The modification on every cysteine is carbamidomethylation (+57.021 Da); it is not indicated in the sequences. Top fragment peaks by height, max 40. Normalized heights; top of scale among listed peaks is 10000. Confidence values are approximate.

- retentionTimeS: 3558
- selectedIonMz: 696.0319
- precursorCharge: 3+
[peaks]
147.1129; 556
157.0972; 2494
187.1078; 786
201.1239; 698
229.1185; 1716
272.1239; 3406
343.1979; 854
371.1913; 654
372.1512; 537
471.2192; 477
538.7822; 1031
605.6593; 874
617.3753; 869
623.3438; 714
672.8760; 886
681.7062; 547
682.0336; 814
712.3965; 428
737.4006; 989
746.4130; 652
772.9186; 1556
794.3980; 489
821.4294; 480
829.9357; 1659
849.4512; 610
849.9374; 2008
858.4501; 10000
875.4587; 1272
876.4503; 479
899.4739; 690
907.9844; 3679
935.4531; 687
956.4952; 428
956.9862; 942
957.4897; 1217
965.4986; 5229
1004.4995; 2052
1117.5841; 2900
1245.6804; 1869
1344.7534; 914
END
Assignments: 147.1129: y1 | 157.0972: b1 | 201.1239: internal-SL | 229.1185: internal-EV | 272.1239: b2 | 343.1979: a3 | 371.1913: b3 | 372.1512: internal-GNAE | 605.6593: y16 3+ | 617.3753: y5 | 623.3438: y10 2+ | 672.8760: y11 2+ | 737.4006: y12 2+ | 746.4130: y6 | 772.9186: y13 2+ | 821.4294: y14-NH3 2+ | 829.9357: y14 2+ | 849.4512: y15-H2O 2+ | 849.9374: y15-NH3 2+ | 858.4501: y15 2+ | 875.4587: y7 | 899.4739: y16-NH3 2+ | 907.9844: y16 2+ | 956.4952: y17-H2O 2+ | 956.9862: y17-NH3 2+ | 957.4897: y17-NH3 2+ M+1 | 965.4986: y17 2+ | 1004.4995: y8 | 1117.5841: y9 | 1245.6804: y10 | 1344.7534: y11
Best hit: [Carbamyl]-LDVGNAEVKLEEENRSLK
Posterior probability: 99%
Mods: carbamylation on the N-terminus
Bond coverage: 14 of 17
Precursor neutral mass: 2085.074 Da
Order not fixed by the main ion series: N14-L17

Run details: The sample was prepared from Homo sapiens. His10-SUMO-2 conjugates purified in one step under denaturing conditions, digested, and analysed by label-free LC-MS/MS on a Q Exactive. Recorded for this sample: strain: U2OS; treatment: hydroxyurea; time: 24 h; extract: His10-SUMO-2 conjugate purification (denaturing). Digestion of the proteins employed trypsin. Fragmentation: HCD.